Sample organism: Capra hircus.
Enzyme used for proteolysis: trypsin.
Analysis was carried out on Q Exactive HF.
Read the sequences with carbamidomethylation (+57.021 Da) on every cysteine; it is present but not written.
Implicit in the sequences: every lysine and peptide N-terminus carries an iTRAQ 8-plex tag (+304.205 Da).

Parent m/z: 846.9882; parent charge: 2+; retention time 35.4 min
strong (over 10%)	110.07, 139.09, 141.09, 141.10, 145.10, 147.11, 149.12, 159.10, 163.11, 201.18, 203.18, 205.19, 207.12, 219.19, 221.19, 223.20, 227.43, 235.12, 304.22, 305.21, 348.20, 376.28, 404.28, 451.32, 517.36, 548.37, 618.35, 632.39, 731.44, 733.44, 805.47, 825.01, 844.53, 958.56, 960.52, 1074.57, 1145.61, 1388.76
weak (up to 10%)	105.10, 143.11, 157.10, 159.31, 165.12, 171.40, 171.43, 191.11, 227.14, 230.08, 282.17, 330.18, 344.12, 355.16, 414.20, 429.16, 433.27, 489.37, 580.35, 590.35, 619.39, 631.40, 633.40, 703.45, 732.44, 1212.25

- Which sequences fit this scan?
  VLDVNDNAPK
Estimated confidence: 99%
Other contenders: n/a

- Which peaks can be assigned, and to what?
  tag ion	305.21
internal-NDN	344.12
a1	376.28
b1	404.28
y1	451.32
a2	489.37
b2	517.36
y2	548.37
y3	619.39
b3	632.39
b4	731.44
y4	733.44
b6	960.52
b7	1074.57
b8	1145.61

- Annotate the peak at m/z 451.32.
  That peak, m/z 451.32, is y1: the last residue (K), charge 1+.

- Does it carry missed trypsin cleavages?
  Missed sites: 0.

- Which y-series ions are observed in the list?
  y1, y2, y3 and y4.

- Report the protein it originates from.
  Cadherin domain-containing protein (A0A8C2SFP6), residues 478 to 487; the same sequence is also encoded elsewhere (other genes: 2).